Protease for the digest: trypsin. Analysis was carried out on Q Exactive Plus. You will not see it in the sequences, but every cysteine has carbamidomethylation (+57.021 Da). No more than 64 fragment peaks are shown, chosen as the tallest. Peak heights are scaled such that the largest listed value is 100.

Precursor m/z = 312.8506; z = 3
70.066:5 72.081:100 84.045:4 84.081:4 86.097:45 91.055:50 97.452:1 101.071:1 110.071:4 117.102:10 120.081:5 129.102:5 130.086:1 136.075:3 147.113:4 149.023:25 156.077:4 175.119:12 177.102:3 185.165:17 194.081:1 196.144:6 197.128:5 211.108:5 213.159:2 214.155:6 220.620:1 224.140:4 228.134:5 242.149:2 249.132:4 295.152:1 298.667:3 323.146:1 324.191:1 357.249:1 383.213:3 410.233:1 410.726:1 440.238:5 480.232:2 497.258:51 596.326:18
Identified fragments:
175.119: y1
383.213: y3
440.238: y4
220.620: y4++
497.258: y5
249.132: y5++
596.326: y6
298.667: y6++
228.134: b2
295.152: y2-NH3
480.232: y5-NH3
410.726: y8-NH3++
211.108: b2-NH3
324.191: b3-NH3
185.165: internal-LV-CO
213.159: internal-LV
214.155: internal-QL-CO
242.149: internal-QL
323.146: internal-GGAH
72.081: V immonium
84.045: Q-NH3 immonium
86.097: L/I immonium
101.071: Q immonium
110.071: H immonium
Sequences that fit: {"VQLVGGAHR": "99%"}
PTMs: none
Chemical formula: C40H69N15O11
Theoretical neutral mass: 935.5301 Da
Precursor error: -0.1 ppm
Share of listed intensity explained: 68%
Backbone bonds with an ion: 6 of 8
Precursor neutral mass: 935.530 Da